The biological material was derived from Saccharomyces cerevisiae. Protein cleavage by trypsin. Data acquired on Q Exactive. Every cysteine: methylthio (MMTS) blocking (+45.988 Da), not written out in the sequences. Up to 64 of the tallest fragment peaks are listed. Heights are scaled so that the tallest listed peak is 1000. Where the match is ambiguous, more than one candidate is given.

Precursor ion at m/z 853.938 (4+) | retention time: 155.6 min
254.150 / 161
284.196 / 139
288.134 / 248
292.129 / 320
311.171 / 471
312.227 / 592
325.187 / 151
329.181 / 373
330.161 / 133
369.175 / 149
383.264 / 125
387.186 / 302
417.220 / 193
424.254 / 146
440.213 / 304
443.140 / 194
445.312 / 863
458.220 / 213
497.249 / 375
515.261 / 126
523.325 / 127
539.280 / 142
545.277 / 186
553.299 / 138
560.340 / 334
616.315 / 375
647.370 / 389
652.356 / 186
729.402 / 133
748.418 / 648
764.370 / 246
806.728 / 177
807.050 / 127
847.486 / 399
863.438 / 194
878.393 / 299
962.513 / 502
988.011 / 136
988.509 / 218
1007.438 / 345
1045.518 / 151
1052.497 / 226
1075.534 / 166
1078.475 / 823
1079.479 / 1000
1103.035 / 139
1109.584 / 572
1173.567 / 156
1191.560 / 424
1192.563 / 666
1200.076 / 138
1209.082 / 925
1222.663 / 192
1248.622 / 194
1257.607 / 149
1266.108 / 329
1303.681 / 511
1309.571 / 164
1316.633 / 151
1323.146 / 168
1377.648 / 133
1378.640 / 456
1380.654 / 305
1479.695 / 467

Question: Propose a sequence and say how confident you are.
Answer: VIVAGTLDINPDDDYGFKQEIFDVTSN[+0.9840]GLKK (high)

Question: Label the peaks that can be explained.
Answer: 284.196 = internal-IVA, 312.227 = b3, 325.187 = internal-INP, 329.181 = internal-VAGT, 383.264 = b4, 387.186 = internal-GTLD, 440.213 = internal-DINP, 443.140 = internal-PDDD, 445.312 = y4, 523.325 = b6-18, 560.340 = y5, 647.370 = y6, 748.418 = y7, 847.486 = y8, 962.513 = y9, 988.011 = y17^2+, 988.509 = y17^2+ 13C, 1045.518 = y18^2+, 1103.035 = y19^2+, 1109.584 = y10, 1200.076 = y21-18^2+, 1209.082 = y21^2+, 1222.663 = y11, 1266.108 = y22^2+

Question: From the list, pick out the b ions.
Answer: b3 and b4.

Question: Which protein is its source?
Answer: Fatty acid synthase subunit beta (FAS1, P07149), residues 527 to 557.